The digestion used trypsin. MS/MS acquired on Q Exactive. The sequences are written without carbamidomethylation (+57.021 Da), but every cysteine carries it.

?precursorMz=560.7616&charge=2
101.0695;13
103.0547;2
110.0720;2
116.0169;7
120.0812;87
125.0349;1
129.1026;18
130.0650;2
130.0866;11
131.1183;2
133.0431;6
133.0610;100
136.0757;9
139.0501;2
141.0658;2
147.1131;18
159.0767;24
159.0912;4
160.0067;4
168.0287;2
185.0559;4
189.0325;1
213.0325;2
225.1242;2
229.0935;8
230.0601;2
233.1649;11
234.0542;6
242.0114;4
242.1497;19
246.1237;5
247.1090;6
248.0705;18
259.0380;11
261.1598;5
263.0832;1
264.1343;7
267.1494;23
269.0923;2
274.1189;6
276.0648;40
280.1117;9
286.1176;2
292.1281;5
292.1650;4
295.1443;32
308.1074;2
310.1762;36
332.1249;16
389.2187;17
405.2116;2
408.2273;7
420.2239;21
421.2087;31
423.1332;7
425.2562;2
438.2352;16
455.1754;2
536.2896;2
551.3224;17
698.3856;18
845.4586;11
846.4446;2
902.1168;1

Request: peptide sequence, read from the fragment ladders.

The 2+ precursor at m/z 560.7616 corresponds to a neutral mass of 1119.509 Da.

y series, C-terminal residue first, counted from water plus a proton (19.018):
y1 147.1131: +128.0953 = K
y2 310.1762: +163.0631 = Y
y3 438.2352: +128.0590 = Q
y4 551.3224: +113.0872 = L/I
y5 698.3856: +147.0632 = F
y6 845.4586: +147.0730 = F
Between the last y ion and the whole peptide (MH+): 275.06 = a gap that may be C(+57.02) + D (this step gives no order)

With a proton (1.007) as the starting point, the b ladder from the N-terminus reads:
b2 276.0648: +275.0575 = a gap that may be C(+57.02) + D (this step gives no order)
b3 423.1332: +147.0684 = F

Partial sequence: (275.0575 Da)FFLQYK. L is written for L/I.

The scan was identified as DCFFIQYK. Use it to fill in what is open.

- DC[+57.0215]: calculated 275.058, observed 275.0575
Total: 1119.506 Da calculated, 1119.509 Da from the precursor.

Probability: 99%
Explained peaks: 147.11 = y1, 310.18 = y2, 438.24 = y3, 551.32 = y4, 698.39 = y5, 845.46 = y6, 276.06 = b2, 423.13 = b3, 129.10 = y1-H2O, 130.09 = y1-NH3, 292.17 = y2-H2O, 420.22 = y3-H2O, 421.21 = y3-NH3, 248.07 = a2, 233.16 = FI-CO internal, 242.15 = IQ internal, 261.16 = FI internal, 264.13 = QY-CO internal, 267.15 = FF-CO internal, 280.11 = CF-CO internal, 292.13 = QY internal, 295.14 = FF internal, 308.11 = CF internal, 389.22 = FIQ internal, 405.21 = IQY internal, 408.23 = FFI internal, 455.18 = CFF internal, 536.29 = FFIQ internal, 101.07 = immonium Q, 120.08 = immonium F, 133.04 = immonium C(cam), 136.08 = immonium Y